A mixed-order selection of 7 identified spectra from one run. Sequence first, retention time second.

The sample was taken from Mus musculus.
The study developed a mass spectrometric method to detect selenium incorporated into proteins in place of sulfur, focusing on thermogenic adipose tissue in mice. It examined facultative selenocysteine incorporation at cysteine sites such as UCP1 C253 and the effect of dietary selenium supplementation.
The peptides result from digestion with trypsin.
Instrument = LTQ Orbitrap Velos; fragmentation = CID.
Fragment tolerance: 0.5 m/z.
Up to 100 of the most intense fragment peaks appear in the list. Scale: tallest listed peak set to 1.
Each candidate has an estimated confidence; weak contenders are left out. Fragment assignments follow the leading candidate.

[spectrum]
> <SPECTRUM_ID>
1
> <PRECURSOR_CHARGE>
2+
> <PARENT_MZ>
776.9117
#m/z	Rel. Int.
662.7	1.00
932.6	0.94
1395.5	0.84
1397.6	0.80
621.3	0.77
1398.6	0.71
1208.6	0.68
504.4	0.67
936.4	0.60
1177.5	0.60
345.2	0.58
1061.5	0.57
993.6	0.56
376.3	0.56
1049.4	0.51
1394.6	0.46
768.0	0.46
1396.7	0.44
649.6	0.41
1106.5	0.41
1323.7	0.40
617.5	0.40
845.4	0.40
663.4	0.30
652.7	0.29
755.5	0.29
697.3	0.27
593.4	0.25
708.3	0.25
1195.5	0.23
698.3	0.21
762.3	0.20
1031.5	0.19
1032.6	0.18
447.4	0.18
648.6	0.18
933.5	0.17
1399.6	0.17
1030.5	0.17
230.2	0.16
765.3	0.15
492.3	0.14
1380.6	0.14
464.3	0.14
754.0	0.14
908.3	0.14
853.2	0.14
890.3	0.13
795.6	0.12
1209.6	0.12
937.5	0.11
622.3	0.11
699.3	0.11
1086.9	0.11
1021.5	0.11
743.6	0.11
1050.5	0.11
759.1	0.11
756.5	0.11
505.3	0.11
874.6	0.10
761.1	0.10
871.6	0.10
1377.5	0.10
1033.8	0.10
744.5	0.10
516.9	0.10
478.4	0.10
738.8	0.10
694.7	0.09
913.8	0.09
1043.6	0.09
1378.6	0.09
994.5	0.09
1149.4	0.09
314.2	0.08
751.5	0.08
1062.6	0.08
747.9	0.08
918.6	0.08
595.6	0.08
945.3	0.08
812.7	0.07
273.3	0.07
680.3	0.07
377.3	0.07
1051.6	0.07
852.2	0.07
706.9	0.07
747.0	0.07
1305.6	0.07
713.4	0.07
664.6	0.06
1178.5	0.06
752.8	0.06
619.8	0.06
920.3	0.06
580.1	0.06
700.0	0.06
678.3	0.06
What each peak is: 376.3 [y1 +K(+229.16)], 447.4 [y2 +A], 504.4 [y3 +G], 617.5 [y4 +L], 845.4 [y5 +C(+125.05)], 932.6 [y6 +S], 1061.5 [y7 +E], 1208.6 [y8 +F], 345.2 [b1 +(+229.16)-D], 492.3 [b2 +F], 621.3 [b3 +E], 708.3 [b4 +S], 936.4 [b5 +C(+125.05)], 1049.4 [b6 +L], 1106.5 [b7 +G], 1177.5 [b8 +A], 1031.5 [b6-H2O], 464.3 [a2], 680.3 [a4], 908.3 [a5], 768.0 [precursor-H2O^2], 377.3 [y1 isotope], 505.3 [y3 isotope], 622.3 [b3 isotope], 933.5 [y6 isotope], 937.5 [b5 isotope], 1050.5 [b6 isotope], 1062.6 [y7 isotope], 1178.5 [b8 isotope], 1209.6 [y8 isotope]
Peptide call: (+229.16)-DFESC(+125.05)LGAK(+229.16) (firm, 99%)
tR = 54.5 min

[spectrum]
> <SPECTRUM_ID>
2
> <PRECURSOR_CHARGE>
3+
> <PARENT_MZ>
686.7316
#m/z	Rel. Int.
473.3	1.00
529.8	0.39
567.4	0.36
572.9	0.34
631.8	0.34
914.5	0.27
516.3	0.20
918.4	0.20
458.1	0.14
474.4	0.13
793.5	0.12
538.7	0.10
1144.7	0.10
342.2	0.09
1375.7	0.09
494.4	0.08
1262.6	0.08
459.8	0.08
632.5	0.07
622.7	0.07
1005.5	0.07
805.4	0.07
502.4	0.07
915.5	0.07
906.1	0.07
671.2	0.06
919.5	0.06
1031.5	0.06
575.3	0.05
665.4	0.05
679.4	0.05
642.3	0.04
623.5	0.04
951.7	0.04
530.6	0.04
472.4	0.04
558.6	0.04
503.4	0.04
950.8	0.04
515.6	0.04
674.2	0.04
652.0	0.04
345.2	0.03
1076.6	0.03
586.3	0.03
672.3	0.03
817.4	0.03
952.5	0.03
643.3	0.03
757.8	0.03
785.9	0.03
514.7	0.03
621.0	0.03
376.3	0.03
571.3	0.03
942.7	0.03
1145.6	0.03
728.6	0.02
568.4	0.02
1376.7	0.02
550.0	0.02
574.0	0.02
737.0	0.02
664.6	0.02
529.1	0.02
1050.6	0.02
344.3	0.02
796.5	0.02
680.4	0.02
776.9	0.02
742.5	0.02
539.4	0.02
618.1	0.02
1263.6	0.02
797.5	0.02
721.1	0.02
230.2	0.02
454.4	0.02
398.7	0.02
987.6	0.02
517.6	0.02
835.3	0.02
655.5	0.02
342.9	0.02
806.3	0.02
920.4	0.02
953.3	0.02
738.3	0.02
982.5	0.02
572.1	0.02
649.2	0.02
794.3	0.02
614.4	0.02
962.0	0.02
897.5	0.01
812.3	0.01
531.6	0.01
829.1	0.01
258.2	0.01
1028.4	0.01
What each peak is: 376.3 [y1 +K(+229.16)], 473.3 [y2 +P], 586.3 [y3 +L], 342.2 [y4^2 +P], 796.5 [y5 +I], 982.5 [y7 +GE], 344.3 [b1 +(+229.16)-N], 642.3 [b4 +PNS], 805.4 [b5 +Y], 918.4 [b6 +L], 459.8 [b6^2], 1005.5 [b7 +S], 1076.6 [b8 +A], 538.7 [b8^2], 567.4 [b9^2 +G], 1262.6 [b10 +E], 631.8 [b10^2], 1375.7 [b11 +I], 737.0 [b12^2 +P], 793.5 [b13^2 +L], 665.4 [y4-H2O], 494.4 [b7-H2O^2], 529.8 [b8-H2O^2], 622.7 [b10-H2O^2], 474.4 [y2 isotope], 806.3 [b5 isotope], 919.5 [b6 isotope], 1263.6 [b10 isotope], 1376.7 [b11 isotope]
Peptide call: (+229.16)-NPNSYLSAGEIPLPK(+229.16) (firm, 99%)
tR = 71.9 min

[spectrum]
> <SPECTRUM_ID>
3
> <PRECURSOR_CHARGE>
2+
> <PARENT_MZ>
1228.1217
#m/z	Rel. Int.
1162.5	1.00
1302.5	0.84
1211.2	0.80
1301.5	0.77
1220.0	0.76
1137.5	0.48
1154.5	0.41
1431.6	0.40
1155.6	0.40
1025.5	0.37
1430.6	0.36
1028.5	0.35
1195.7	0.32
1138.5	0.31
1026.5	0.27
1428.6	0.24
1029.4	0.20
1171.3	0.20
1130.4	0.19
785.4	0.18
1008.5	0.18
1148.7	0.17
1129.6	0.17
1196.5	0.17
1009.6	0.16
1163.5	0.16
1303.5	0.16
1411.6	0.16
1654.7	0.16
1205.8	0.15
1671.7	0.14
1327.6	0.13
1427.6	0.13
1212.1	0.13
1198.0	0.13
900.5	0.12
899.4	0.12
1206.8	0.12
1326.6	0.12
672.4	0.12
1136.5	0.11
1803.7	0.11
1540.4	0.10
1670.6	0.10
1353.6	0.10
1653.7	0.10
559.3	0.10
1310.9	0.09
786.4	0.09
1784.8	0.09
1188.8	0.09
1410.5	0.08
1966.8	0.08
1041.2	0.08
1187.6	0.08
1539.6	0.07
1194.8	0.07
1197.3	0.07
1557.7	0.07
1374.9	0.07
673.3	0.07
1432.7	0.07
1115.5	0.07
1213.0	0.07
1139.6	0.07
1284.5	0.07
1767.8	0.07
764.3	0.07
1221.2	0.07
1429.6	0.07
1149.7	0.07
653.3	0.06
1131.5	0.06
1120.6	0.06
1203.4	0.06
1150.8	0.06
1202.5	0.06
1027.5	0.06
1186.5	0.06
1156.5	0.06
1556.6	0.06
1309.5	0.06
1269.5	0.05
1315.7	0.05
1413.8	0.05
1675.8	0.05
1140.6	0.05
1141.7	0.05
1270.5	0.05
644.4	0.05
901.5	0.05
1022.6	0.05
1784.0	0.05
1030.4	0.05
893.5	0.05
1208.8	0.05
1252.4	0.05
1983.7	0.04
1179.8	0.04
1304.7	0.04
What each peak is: 653.3 [y3 +YK(+229.16)N], 1025.5 [y6 +PFQ], 1154.5 [y7 +E], 1269.5 [y8 +D], 1326.6 [y9 +G], 1427.6 [y10 +T], 1556.6 [y11 +E], 1670.6 [y12 +N], 559.3 [b2 +(+229.16)-TC(+125.05)], 672.4 [b3 +L], 785.4 [b4 +L], 899.4 [b5 +N], 1028.5 [b6 +E], 1129.6 [b7 +T], 1186.5 [b8 +G], 1301.5 [b9 +D], 1430.6 [b10 +E], 764.3 [y4-NH3], 1008.5 [y6-NH3], 1136.5 [y7-H2O], 1137.5 [y7-NH3], 1309.5 [y9-NH3], 1539.6 [y11-NH3], 1653.7 [y12-NH3], 1284.5 [b9-NH3], 1784.8 [b13-H2O], 644.4 [a3], 1220.0 [precursor-NH3^2], 786.4 [b4 isotope], 1026.5 [y6 isotope], 1029.4 [b6 isotope], 1138.5 [y7-NH3 isotope], 1270.5 [y8 isotope], 1431.6 [b10 isotope]
Peptide call: (+229.16)-TC(+125.05)LLNETGDEPFQYK(+229.16)N (firm, 99%)
tR = 78.5 min

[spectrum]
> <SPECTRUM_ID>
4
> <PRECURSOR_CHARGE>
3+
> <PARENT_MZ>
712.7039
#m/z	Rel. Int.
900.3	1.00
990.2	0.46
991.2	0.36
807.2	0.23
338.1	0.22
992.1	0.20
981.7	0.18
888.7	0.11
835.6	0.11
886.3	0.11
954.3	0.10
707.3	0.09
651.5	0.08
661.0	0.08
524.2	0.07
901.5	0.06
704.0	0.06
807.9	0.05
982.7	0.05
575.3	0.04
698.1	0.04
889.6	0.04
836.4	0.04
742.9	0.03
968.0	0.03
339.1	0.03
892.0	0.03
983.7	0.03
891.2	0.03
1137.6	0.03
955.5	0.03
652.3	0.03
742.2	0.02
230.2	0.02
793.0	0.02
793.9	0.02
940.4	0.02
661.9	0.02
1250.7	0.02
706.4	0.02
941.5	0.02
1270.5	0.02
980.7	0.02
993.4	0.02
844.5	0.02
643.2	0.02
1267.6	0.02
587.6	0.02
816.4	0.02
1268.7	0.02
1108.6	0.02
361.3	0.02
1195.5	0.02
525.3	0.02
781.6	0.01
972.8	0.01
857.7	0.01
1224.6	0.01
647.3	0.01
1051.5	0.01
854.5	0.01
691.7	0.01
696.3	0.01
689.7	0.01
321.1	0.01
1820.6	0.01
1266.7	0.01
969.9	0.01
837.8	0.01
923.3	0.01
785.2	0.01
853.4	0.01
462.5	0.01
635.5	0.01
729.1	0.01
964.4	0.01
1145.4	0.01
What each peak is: 338.1 [y2 +YR], 524.2 [y4 +GE], 816.4 [y6 +YE], 651.5 [y8^2 +QK(+229.16)], 888.7 [y12^2], 575.3 [b3 +(+229.16)-MTI], 661.0 [b7^2], 742.9 [b8^2 +Y], 807.2 [b9^2 +E], 900.3 [b11^2 +GE], 981.7 [b12^2 +Y], 835.6 [b10^2 or b5], 525.3 [y4 isotope]
Peptide call: (+229.16)-MTIMEQK(+229.16)YEGEYR (firm, 99%)
tR = 33.6 min

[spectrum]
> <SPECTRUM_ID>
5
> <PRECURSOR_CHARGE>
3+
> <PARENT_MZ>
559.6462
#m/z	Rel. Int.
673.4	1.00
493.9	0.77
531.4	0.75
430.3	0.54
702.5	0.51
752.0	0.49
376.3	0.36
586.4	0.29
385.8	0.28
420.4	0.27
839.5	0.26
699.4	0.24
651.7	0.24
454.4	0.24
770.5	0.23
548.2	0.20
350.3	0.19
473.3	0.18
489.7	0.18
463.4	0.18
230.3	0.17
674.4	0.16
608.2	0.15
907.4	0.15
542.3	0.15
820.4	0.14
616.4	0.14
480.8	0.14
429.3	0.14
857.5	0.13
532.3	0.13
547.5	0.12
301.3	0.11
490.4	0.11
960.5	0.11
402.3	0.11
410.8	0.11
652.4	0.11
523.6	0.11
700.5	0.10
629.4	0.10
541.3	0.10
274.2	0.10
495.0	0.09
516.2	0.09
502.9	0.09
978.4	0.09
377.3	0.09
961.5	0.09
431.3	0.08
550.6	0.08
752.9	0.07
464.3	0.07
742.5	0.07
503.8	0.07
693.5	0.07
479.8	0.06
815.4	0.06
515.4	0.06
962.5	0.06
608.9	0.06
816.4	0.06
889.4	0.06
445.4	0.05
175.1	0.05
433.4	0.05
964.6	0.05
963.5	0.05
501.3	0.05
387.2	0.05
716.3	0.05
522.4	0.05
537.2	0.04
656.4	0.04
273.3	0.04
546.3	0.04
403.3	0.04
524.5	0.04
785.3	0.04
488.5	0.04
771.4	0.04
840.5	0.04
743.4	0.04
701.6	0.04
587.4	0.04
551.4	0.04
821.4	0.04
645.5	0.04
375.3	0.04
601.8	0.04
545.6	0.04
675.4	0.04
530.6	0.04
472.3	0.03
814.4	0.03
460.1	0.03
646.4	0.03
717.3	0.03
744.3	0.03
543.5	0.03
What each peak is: 175.1 [y1 +R], 274.2 [y2 +V], 387.2 [y3 +I], 501.3 [y4 +N], 616.4 [y5 +D], 673.4 [y6 +G], 820.4 [y7 +F], 410.8 [y7^2], 907.4 [y8 +S], 454.4 [y8^2], 978.4 [y9 +A], 489.7 [y9^2], 546.3 [y10^2 +L], 473.3 [b2 +(+229.16)-EN], 586.4 [b3 +L], 699.4 [b4 +L], 770.5 [b5 +A], 857.5 [b6 +S], 429.3 [b6^2], 502.9 [b7^2 +F], 531.4 [b8^2 +G], 702.5 [b11^2 +DNI], 752.0 [b12^2 +V], 839.5 [b6-H2O], 420.4 [b6-H2O^2], 493.9 [b7-H2O^2], 587.4 [b3 isotope], 674.4 [y6 isotope], 700.5 [b4 isotope], 771.4 [b5 isotope], 821.4 [y7 isotope]
Peptide call: (+229.16)-ENLLASFGDNIVR (firm, 99%)
tR = 81.8 min

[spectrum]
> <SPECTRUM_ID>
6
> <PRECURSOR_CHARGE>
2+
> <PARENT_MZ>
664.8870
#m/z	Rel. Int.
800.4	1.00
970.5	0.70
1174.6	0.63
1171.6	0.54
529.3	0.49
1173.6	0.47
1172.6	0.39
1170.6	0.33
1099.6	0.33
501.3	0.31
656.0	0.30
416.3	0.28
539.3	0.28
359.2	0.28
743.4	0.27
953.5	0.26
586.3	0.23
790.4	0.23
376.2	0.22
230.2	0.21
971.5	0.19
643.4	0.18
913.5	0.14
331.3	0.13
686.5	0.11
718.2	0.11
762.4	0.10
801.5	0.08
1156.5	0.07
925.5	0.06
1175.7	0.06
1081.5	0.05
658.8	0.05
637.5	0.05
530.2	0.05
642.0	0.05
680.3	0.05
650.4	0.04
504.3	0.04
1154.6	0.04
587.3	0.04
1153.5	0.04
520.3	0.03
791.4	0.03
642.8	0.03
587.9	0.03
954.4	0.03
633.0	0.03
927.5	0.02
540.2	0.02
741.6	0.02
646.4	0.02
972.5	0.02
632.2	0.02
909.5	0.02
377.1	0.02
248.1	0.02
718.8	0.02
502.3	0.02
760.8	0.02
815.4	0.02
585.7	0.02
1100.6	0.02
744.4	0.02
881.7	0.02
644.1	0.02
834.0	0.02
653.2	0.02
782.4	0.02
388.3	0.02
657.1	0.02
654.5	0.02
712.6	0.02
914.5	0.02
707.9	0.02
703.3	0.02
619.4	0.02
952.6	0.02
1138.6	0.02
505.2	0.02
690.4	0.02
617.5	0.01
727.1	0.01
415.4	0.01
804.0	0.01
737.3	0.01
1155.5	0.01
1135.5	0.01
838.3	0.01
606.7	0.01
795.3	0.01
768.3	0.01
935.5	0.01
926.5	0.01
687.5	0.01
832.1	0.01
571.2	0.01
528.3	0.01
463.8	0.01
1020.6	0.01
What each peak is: 376.2 [y1 +K(+229.16)], 539.3 [y2 +Y], 686.5 [y3 +F], 743.4 [y4 +G], 800.4 [y5 +G], 913.5 [y6 +I], 970.5 [y7 +G], 359.2 [b1 +(+229.16)-E], 416.3 [b2 +G], 529.3 [b3 +I], 586.3 [b4 +G], 643.4 [b5 +G], 790.4 [b6 +F], 953.5 [b7 +Y], 331.3 [a1], 501.3 [a3], 762.4 [a6], 925.5 [a7], 656.0 [precursor-H2O^2], 377.1 [y1 isotope], 530.2 [b3 isotope], 540.2 [y2 isotope], 587.3 [b4 isotope], 687.5 [y3 isotope], 744.4 [y4 isotope], 791.4 [b6 isotope], 801.5 [y5 isotope], 914.5 [y6 isotope], 954.4 [b7 isotope], 971.5 [y7 isotope]
Peptide call: (+229.16)-EGIGGFYK(+229.16) (firm, 99%)
tR = 33.3 min

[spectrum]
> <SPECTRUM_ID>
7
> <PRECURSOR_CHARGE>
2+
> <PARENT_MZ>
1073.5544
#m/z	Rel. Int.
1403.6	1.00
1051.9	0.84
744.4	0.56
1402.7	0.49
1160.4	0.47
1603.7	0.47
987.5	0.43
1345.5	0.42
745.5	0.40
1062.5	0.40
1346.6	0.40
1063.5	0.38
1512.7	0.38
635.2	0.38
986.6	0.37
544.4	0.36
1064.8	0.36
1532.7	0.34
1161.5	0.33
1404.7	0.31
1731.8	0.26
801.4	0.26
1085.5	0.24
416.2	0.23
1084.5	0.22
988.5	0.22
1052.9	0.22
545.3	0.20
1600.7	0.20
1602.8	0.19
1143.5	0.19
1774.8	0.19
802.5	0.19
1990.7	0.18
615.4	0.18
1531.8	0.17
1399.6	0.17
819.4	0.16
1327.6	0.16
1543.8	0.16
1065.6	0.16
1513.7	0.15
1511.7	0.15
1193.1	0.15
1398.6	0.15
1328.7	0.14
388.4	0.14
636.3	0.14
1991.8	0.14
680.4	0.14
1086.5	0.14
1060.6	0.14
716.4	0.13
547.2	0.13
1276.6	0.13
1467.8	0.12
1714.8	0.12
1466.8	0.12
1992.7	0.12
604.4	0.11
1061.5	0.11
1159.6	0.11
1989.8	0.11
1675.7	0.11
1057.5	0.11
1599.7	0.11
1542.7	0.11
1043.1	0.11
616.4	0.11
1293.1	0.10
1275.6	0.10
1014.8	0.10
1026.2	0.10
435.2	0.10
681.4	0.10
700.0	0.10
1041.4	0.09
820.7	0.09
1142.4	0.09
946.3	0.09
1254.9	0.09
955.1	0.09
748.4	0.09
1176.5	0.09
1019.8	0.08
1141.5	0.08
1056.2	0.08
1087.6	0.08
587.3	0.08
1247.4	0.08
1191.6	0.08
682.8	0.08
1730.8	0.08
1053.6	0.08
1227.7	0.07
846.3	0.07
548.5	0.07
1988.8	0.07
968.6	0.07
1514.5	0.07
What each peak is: 635.2 [y5], 748.4 [y6 +I], 819.4 [y7 +A], 1062.5 [y9 +GW], 1191.6 [y10 +E], 1345.5 [y12 +PG], 1402.7 [y13 +G], 1531.8 [y14 +E], 1602.8 [y15 +A], 1730.8 [y16 +Q], 416.2 [b1 +(+229.16)-W], 544.4 [b2 +Q], 615.4 [b3 +A], 744.4 [b4 +E], 1084.5 [b8], 1141.5 [b9 +G], 1327.6 [b10 +W], 1398.6 [b11 +A], 1511.7 [b12 +I], 388.4 [a1], 587.3 [a3], 716.4 [a4], 801.4 [b5 or y7-H2O], 1064.8 [precursor-H2O^2], 636.3 [y5 isotope], 1346.6 [y12 isotope]
Peptide call: (+229.16)-WQAEGPGEGWAIYVTPR (firm, 99%)
tR = 79.4 min